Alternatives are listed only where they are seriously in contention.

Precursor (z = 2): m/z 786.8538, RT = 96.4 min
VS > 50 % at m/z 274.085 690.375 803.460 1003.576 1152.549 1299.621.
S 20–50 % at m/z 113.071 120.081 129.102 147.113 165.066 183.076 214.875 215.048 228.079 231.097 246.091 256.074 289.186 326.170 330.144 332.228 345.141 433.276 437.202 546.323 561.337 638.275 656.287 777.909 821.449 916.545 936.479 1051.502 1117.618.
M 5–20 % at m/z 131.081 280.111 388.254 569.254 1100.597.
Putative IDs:
1. [Acetyl]-AC[Carbamidomethyl]FTDDFQGTVAAK - 80%
Measured neutral mass: 1571.693 Da
Peak annotations: y1 +K (147.113), y3 +AA (289.186), y4 +V (388.254), y6 +GT (546.323), y8 +FQ (821.449), y9 +D (936.479), y10 +D (1051.502), y11 +T (1152.549), y12 +F (1299.621), b2 +[Acetyl]-AC[Carbamidomethyl] (274.085), y1-H2O (129.102), b2-H2O (256.074), a2 (246.091), F immonium (120.081)

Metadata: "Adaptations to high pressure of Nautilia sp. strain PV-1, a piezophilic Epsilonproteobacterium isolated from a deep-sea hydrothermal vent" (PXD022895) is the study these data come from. Organism: Nautilia sp. PV-1. The proteins underwent trypsin digestion. Acquisition was done on Q Exactive HF.